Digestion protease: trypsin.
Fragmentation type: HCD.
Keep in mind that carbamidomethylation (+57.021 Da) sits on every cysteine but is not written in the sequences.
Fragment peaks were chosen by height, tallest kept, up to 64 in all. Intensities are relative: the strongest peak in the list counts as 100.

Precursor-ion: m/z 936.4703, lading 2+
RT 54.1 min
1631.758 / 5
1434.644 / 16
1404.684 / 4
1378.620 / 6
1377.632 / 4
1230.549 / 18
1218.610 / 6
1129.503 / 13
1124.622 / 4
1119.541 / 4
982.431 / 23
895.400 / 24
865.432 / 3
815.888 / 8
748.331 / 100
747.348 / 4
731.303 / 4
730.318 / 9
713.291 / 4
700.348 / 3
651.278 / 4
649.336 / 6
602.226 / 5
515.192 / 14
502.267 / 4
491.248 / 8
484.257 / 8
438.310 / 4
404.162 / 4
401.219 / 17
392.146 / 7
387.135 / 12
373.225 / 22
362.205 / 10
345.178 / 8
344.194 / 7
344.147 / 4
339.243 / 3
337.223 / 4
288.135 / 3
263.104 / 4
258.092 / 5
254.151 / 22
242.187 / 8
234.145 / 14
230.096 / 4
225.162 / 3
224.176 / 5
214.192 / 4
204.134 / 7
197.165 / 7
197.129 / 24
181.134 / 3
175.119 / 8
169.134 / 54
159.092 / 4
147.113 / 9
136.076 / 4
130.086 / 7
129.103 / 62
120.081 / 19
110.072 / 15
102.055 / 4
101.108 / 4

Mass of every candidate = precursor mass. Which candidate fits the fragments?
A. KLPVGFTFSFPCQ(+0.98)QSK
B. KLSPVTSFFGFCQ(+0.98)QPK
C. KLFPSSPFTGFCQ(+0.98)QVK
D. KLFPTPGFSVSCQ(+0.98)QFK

KLPVGFTFSFPCQ(+0.98)QSK, listed as A. Totals of matched b and y ions: 17 for A, 3 for B, 3 for C and 3 for D.

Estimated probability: 98%
Explained peaks: 101.108 a1, 120.081 imm. F, 129.103 y1-H2O, 130.086 y1-NH3, 147.113 y1, 169.134 int PV-CO, 197.129 int PV, 214.192 a2, 224.176 b2-H2O, 225.162 b2-NH3, 230.096 int PC-CO, 234.145 y2, 242.187 b2, 254.151 int PVG, 258.092 int PC, 339.243 b3, 344.194 y3-H2O, 345.178 y3-NH3, 362.205 y3, 387.135 int PCQ(+0.98), 401.219 int PVGF, 438.310 b4, 491.248 y4, 502.267 int PVGFT, 515.192 int PCQ(+0.98)Q, 602.226 int PCQ(+0.98)QS, 649.336 int PVGFTF, 651.278 y5, 730.318 y6-H2O, 731.303 y6-NH3, 748.331 y6, 815.888 y14++, 895.400 y7, 982.431 y8, 1124.622 b10, 1129.503 y9, 1230.549 y10, 1377.632 y11, 1434.644 y12